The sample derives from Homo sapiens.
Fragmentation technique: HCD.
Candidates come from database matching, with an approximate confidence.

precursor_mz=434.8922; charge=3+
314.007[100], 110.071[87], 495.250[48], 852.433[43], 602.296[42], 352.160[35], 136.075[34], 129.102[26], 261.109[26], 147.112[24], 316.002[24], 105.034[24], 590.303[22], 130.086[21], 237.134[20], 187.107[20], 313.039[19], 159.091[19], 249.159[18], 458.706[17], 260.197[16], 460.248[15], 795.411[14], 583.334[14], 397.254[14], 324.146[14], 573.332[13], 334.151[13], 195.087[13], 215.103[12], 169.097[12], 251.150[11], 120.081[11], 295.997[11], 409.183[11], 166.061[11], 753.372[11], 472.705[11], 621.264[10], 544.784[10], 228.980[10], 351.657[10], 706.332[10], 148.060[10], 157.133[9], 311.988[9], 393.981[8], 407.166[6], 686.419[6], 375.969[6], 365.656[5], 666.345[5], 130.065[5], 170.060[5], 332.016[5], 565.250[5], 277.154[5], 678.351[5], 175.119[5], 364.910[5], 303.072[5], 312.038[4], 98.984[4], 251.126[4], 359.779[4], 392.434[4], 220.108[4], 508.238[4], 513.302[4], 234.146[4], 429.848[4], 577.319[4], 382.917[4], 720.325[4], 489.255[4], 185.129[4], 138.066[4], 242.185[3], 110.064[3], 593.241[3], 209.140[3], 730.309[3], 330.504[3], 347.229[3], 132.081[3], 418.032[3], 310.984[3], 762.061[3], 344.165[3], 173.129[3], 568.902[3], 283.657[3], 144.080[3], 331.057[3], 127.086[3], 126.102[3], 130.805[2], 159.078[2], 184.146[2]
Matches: {"VDVHGPDWHLK": "99%"}
Mods: none | Formula: C60H87N17O16 | Calculated monoisotopic mass: 1301.6517 Da | Precursor mass error: +2.4 ppm | Bond coverage: 9 of 10 | Taxon: Homo sapiens | Neutral mass: 1301.655 Da | Stretches of unproven order: P6-D7
Interpreted peaks:
immonium H	110.07
y1-H2O+	129.10
y1-NH3+	130.09
y1+	147.11
immonium W	159.09
a2+	187.11
b2+	215.10
y2-H2O+	242.19
y2+	260.20
y4-NH3++	283.66
y8+++	330.50
int. DVH	352.16
y3+	397.25
int. HGPD	407.17
int. DVHG	409.18
y8++	495.25
y9++	544.78
y4+	583.33
y10++	602.30
b7+	720.33
y6+	795.41
y7+	852.43